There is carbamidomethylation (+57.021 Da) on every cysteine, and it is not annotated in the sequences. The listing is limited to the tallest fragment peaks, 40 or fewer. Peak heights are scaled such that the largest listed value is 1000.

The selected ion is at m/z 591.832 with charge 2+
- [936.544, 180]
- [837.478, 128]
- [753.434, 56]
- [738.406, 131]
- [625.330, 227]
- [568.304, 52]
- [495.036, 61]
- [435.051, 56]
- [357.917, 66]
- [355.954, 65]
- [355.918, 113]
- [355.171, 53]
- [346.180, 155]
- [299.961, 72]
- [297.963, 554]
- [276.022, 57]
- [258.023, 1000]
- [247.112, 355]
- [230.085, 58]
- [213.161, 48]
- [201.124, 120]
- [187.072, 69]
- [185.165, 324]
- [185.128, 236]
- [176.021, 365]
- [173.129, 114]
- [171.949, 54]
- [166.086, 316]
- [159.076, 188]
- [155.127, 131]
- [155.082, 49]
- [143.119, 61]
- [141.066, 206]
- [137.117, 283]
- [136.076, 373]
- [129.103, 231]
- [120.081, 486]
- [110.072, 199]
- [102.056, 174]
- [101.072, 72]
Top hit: VM[+15.9949]VVLGPQTGR[+10.0083] (almost certain)
Modified residues: oxidation on M2 and a heavy SILAC label on R11
Elemental formula: C44[13C]6H89N11[15N]4O15S
Theoretical neutral mass: 1181.6466 Da
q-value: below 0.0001
From protein: G-patch domain and KOW motifs-containing protein (GPKOW, Q92917)
Protein positions: 422-432
Residues whose order the peaks leave open: V1-M2, P7-G10
Peaks accounted for:
247.112 b2
185.128 y1
625.330 y6
936.544 y9
346.180 b3
738.406 y7
837.478 y8
101.072 imm. Q
568.304 y5

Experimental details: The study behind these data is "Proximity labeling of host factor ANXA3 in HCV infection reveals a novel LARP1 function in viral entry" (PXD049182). Conditions of this sample: organism: Homo sapiens; hepatitis C virus; strain: Huh7.5; material: cell lysate streptavidin pull-down; extract: biotinylated proteins, streptavidin enrichment, in-gel trypsin digest. The peptides result from digestion with trypsin. The fragmentation method was HCD, and the measurements were made on Q Exactive.